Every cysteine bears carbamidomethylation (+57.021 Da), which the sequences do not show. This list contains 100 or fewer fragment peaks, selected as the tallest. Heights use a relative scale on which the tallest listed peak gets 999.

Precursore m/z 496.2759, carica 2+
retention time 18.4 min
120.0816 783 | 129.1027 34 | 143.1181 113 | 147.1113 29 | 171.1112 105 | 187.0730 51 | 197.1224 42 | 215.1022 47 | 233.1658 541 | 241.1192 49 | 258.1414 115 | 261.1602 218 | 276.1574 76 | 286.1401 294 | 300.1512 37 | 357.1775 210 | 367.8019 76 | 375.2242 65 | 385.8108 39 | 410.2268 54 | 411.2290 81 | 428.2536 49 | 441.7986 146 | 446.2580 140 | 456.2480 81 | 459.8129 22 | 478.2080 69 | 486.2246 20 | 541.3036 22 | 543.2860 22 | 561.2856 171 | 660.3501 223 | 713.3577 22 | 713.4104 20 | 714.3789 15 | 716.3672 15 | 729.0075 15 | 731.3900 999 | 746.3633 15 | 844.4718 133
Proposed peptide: FLAVDAVEK (firm)
Chemical formula: C46H74N10O14
Mass error: -1.4 ppm
Backbone bonds with an ion: 8 of 8
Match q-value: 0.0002
Measured neutral mass: 990.537 Da
Residues whose order the peaks leave open: none
Fragment ions: y7 = 731.3900 | Imm-F = 120.0816 | a2 = 233.1658 | AVD internal = 286.1401 | y6 = 660.3501 | b2 = 261.1602 | AVDA internal = 357.1775 | y5 = 561.2856 | y4 = 446.2580 | y8 = 844.4718 | y2-18 = 258.1414 | AV-28 internal = 143.1181 | AV internal = 171.1112 | y2 = 276.1574 | y3 = 375.2242 | y4-18 = 428.2536 | VD internal = 215.1022 | AVE internal = 300.1512 | y1-18 = 129.1027 | y1 = 147.1113 | y5-18 = 543.2860 | y7-17 = 714.3789

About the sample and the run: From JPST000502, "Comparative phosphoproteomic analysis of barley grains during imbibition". Protein cleavage by trypsin. For these measurements the instrument was TripleTOF 5600.